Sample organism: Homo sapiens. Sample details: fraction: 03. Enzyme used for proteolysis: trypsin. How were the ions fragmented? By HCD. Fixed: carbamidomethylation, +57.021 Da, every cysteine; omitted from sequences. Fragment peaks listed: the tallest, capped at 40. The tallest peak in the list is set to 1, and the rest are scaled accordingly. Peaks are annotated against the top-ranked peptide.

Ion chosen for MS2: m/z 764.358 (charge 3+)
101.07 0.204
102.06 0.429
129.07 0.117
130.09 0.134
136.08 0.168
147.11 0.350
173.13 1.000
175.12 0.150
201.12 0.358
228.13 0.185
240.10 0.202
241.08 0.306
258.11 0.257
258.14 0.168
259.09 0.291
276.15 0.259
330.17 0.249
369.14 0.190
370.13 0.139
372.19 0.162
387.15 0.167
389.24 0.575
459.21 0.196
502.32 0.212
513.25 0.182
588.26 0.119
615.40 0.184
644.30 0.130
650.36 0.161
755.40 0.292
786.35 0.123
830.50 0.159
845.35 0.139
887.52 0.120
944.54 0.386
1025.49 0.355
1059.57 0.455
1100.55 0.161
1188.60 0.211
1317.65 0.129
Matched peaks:
  147.11 y1
  276.15 y2
  389.24 y3
  502.32 y4
  615.40 y5
  830.50 y7
  887.52 y8
  944.54 y9
  1059.57 y10
  1188.60 y11
  1317.65 y12
  201.12 b2
  330.17 b3
  459.21 b4
  588.26 b5
  845.35 b7
  130.09 y1-NH3
  258.14 y2-H2O
  173.13 a2
  240.10 internal EQ-H2O
  241.08 internal EE-H2O
  258.11 internal EQ
  259.09 internal EE
  369.14 internal EEQ-H2O
  387.15 internal EEQ
  101.07 imm(Q)
  102.06 imm(E)
Candidate peptides:
1. SIEEEQEQEEDGGSQLILEK via the M+1 peak	0.90
Calculated monoisotopic mass: 2289.0496 Da; Share of listed intensity explained: 76%; Species: Homo sapiens; Observed mass: 2290.052 Da (M+1 peak); Order taken from the database: S1-I2, Q6-E7, S14-Q15